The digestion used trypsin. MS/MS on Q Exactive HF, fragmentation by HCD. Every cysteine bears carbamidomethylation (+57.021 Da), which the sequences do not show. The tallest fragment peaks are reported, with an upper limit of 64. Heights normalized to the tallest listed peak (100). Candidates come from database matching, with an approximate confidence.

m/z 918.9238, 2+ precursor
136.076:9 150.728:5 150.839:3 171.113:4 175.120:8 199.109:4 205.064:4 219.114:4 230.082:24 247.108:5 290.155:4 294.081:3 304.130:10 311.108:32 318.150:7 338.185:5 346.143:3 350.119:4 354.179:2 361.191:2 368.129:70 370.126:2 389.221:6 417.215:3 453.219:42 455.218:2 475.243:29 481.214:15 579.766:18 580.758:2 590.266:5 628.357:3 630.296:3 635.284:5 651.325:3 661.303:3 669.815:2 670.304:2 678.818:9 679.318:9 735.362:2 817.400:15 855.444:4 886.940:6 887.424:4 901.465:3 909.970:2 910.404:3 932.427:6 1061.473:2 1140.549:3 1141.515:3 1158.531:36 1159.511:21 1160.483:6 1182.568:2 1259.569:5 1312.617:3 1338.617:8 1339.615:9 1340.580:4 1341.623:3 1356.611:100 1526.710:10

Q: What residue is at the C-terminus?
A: R, that is, arginine.

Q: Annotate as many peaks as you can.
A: 175.120: y1, 338.185: y2, 475.243: y3, 590.266: y4, 817.400: y6, 932.427: y7, 1061.473: y8, 1158.531: y9, 579.766: y9^2+, 1259.569: y10, 630.296: y10^2+, 1356.611: y11, 678.818: y11^2+, 735.362: y12^2+, 1526.710: y13, 311.108: b2, 368.129: b3, 481.214: b4, 679.318: b6, 1338.617: y11-H2O, 1339.615: y11-NH3, 669.815: y11-H2O^2+, 670.304: y11-NH3^2+, 247.108: b2-CH4SO, 304.130: b3-CH4SO, 350.119: b3-H2O, 417.215: b4-CH4SO, 661.303: b6-H2O, 453.219: a4, 651.325: a6, 910.404: prec-NH3^2+, 171.113: internal GL, 199.109: internal PT, 205.064: internal M[+15.9949]G, 318.150: internal M[+15.9949]GL, 136.076: immonium Y

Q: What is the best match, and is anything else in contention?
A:
#1 YM[+15.9949]GLPTPEDNLDHYR (0.99)

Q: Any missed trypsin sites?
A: There are none.

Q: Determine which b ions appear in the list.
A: b2, b3, b4 and b6.

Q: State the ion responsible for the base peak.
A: m/z 1356.611 is identified as y11, representing the last 11 residues (PTPEDNLDHYR), charge 1+.